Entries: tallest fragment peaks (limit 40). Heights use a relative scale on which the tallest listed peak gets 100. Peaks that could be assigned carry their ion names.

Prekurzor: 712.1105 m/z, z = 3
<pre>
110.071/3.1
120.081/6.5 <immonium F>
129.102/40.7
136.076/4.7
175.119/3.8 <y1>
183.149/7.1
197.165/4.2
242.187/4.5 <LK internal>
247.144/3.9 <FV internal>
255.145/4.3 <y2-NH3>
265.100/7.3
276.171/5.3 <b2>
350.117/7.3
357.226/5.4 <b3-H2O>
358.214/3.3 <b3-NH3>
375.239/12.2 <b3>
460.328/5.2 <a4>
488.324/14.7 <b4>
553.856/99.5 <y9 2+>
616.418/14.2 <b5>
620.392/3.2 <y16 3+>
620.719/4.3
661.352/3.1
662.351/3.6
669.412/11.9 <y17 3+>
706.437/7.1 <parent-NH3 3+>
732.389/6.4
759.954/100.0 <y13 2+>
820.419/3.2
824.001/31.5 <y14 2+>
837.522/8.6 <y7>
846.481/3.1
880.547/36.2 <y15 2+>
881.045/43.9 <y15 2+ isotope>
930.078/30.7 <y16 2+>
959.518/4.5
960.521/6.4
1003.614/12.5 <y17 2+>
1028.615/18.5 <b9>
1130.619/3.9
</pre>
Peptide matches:
#1 KFVLKPLSDIRPELILPR: probable
Mods: none
Molecular formula: C101H172N26O24
Monoisotopic mass: 2133.3038 Da
Matched intensity: 81%
Bond coverage: 8 of 17
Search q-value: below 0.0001
Protein: 2-amino-4-hydroxy-6-hydroxymethyldihydropteridine pyrophosphokinase (Amuc_0256, B2UMF0)
Protein positions: 126-143
Stretches of unproven order: P6-D9, I10-R11, P12-P17

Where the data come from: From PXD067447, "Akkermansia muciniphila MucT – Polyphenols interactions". This sample is of Akkermansia muciniphila ATCC BAA-835 origin. Cell pellets lysed by sonication in Tris buffer, proteins reduced, alkylated and trypsin digested; peptides analysed by nanoLC-MS/MS on an nLC1000 with an Orbitrap Exploris 480. Conditions of this sample: strain: MucT (ATCC BAA-835); material: cells; medium: basal medium; treatment: vehicle control; time: 21 h. For digestion, trypsin was used. Data were collected with HCD fragmentation on Orbitrap Exploris 480.